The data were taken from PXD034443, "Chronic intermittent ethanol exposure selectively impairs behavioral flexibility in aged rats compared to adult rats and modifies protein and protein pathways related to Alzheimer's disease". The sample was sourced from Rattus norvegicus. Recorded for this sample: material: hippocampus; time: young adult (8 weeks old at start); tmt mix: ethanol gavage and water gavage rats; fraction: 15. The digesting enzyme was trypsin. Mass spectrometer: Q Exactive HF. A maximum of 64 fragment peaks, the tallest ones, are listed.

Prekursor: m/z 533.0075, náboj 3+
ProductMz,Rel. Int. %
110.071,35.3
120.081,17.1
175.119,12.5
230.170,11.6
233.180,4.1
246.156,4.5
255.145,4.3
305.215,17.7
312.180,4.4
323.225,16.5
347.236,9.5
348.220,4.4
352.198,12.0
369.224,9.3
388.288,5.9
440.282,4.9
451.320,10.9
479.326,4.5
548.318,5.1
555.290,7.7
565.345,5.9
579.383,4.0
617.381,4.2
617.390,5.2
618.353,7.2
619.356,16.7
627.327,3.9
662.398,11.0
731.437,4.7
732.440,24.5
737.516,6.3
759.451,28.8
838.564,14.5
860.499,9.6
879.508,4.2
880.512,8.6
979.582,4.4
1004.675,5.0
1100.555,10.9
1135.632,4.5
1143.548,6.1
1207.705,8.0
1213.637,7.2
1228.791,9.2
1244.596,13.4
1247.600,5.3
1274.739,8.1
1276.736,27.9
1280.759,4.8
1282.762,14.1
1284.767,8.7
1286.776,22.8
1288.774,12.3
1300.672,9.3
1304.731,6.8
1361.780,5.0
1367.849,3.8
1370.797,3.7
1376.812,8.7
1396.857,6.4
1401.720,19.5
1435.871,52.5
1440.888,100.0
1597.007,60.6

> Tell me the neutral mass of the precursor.
Mass (neutral) 1596.001 Da, computed as (m/z − 1.00728) × 3.

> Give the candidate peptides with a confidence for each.
* (tmtpro)-K(tmtpro)TPPPVPPR	99%

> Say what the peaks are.
175.119 y(1)
369.224 y(3)
565.345 y(5)
662.398 y(6)
759.451 y(7)
860.499 y(8)
737.516 b(1)
838.564 b(2)
1228.791 b(6)
255.145 y(2)-NH3
352.198 y(3)-NH3
548.318 y(5)-NH3
1597.007 parent
305.215 tag ion

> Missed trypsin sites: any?
n = 1; after K1.